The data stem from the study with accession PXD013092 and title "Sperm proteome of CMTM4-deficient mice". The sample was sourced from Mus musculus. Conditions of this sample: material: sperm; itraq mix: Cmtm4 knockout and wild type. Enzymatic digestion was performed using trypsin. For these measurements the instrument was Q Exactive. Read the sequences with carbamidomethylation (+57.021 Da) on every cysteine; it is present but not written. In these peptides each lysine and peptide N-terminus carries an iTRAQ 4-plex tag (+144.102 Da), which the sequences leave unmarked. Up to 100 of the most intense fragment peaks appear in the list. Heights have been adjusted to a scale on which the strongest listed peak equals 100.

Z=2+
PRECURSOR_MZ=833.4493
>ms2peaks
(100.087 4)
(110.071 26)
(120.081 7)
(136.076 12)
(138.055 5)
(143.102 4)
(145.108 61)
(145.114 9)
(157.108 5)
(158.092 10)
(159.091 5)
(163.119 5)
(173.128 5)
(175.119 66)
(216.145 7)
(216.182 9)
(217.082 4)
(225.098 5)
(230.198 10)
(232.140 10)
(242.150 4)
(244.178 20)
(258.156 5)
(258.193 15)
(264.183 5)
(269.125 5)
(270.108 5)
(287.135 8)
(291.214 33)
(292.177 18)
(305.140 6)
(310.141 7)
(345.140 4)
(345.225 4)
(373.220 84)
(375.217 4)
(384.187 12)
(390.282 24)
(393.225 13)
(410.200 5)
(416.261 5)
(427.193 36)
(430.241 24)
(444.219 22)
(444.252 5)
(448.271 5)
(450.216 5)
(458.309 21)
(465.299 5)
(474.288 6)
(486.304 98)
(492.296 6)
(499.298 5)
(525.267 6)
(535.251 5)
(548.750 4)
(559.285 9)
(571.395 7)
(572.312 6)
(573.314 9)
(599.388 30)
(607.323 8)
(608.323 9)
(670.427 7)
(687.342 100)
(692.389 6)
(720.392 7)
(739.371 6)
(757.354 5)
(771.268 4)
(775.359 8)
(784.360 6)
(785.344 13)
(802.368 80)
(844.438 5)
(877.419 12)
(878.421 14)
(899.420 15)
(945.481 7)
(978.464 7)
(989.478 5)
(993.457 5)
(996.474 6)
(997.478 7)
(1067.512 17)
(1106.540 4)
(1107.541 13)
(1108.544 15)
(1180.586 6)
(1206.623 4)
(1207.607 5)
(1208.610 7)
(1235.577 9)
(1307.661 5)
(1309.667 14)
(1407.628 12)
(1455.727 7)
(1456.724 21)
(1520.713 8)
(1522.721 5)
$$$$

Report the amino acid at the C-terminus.
Arginine, R.

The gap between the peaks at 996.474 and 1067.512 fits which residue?
Observed difference: 71.038. Matching residue: alanine (A). Residue mass: 71.037.

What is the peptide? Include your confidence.
- VEILAPPN(+0.98)GSVPGDR (high)

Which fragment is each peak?
cleaved tag = 145.108; y1-H2O = 157.108; y1-NH3 = 158.092; y1 = 175.119; a1 = 216.182; b1 = 244.178; internal PN(+0.98)G = 270.108; internal PPN(+0.98) = 310.141; a2 = 345.225; b2 = 373.220; y4-NH3 = 427.193; y4 = 444.219; y9²⁺ = 450.216; a3 = 458.309; b3 = 486.304; a4 = 571.395; b4 = 599.388; b5 = 670.427; y7 = 687.342; y8-H2O = 784.360; y8-NH3 = 785.344; y8 = 802.368; y9 = 899.420; y10-H2O = 978.464; y10 = 996.474; y10+i = 997.478; y11 = 1067.512; y12 = 1180.586

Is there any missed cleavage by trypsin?
No.

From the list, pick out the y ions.
y1, y4, y7, y8, y9, y10, y11 and y12.

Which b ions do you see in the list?
b1, b2, b3, b4 and b5.